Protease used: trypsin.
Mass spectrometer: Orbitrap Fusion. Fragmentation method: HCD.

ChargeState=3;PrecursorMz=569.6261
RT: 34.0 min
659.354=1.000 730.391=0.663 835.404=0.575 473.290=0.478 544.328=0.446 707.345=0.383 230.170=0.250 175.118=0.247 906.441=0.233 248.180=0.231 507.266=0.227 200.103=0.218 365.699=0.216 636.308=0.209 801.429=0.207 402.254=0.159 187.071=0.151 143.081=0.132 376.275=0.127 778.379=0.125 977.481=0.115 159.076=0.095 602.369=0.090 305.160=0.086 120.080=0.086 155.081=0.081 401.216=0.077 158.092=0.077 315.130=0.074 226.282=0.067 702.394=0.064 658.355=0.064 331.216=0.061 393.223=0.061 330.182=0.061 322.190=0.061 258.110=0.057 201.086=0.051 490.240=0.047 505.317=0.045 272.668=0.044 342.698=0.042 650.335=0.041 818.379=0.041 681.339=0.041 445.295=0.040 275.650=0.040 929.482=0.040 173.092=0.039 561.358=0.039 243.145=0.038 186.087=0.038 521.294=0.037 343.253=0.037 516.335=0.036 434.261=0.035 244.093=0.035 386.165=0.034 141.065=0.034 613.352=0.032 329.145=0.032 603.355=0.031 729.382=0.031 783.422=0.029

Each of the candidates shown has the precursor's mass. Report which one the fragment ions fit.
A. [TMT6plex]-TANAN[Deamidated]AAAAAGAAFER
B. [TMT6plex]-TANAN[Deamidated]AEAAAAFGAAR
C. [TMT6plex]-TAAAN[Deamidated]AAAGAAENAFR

Option C.

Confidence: high, 99%
Labelled peaks:
ion	m/z
b5	659.354
b6	730.391
y8	835.404
b3	473.290
b4	544.328
y6	707.345
intact tag	230.170
y1	175.118
y9	906.441
y4	507.266
int(AAG)	200.103
y5	636.308
b7	801.429
b2	402.254
int(AN[Deamidated])	187.071
int(AA)	143.081
y7	778.379
y10	977.481
int(AN[Deamidated]-CO)	159.076
y2-NH3	305.160
F immonium	120.080
y1-NH3	158.092
int(AEN)	315.130
a6	702.394
b1	331.216
y3	393.223
y2	322.190
int(AAN[Deamidated])	258.110
int(AE)	201.086
y4-NH3	490.240
y8-NH3	818.379
a3	445.295
b9	929.482
int(AE-CO)	173.092
int(NA)	186.087
a4	516.335
int(EN)	244.093
int(AAEN)	386.165
int(AAAN[Deamidated])	329.145
b7-H2O	783.422